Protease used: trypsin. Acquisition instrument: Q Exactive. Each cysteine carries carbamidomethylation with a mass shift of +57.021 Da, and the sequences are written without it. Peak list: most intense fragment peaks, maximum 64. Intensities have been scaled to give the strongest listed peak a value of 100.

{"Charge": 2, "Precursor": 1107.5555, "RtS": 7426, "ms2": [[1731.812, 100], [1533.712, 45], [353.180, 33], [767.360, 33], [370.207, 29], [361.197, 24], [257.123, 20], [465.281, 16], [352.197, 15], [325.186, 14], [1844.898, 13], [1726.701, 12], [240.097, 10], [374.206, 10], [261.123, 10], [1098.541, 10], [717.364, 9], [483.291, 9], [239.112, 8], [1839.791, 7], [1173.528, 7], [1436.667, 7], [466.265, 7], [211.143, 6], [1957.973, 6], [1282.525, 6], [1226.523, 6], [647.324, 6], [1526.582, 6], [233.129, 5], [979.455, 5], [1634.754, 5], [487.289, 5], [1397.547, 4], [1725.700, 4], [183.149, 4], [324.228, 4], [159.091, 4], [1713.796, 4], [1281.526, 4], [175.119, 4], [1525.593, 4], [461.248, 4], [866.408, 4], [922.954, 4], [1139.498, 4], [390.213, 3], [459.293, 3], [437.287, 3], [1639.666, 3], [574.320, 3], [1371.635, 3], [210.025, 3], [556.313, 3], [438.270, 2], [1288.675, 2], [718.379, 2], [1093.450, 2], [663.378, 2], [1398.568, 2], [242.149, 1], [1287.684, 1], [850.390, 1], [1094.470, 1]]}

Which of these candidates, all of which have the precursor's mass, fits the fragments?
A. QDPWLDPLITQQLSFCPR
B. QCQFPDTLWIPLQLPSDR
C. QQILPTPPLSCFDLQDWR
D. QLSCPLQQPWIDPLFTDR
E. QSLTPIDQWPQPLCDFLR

Candidate C. How many b and y ions does each candidate match? 1 for A, 1 for B, 18 for C, 2 for D and 1 for E.

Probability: 99%
Explained peaks:
* 175.119 = y1
* 361.197 = y2
* 717.364 = y5
* 979.455 = y7
* 1139.498 = y8
* 1226.523 = y9
* 1436.667 = y11
* 1533.712 = y12
* 767.360 = y12++
* 1634.754 = y13
* 1731.812 = y14
* 866.408 = y14++
* 1844.898 = y15
* 922.954 = y15++
* 1957.973 = y16
* 257.123 = b2
* 370.207 = b3
* 483.291 = b4
* 1713.796 = y14-H2O
* 239.112 = b2-H2O
* 240.097 = b2-NH3
* 352.197 = b3-H2O
* 353.180 = b3-NH3
* 465.281 = b4-H2O
* 466.265 = b4-NH3
* 663.378 = b6-H2O
* 1098.541 = precursor-H2O++
* 183.149 = int LP-CO
* 211.143 = int LP
* 242.149 = int QI
* 324.228 = int ILP
* 159.091 = imm W
Another precursor seems to contribute: YPIISIEDGMDESDWAGWK [z=2] - b2 261.123, b3 374.206, y3 390.213, y4 461.248, b4 487.289, b5 574.320, y9 1093.450, y13 1525.593, y15 1725.700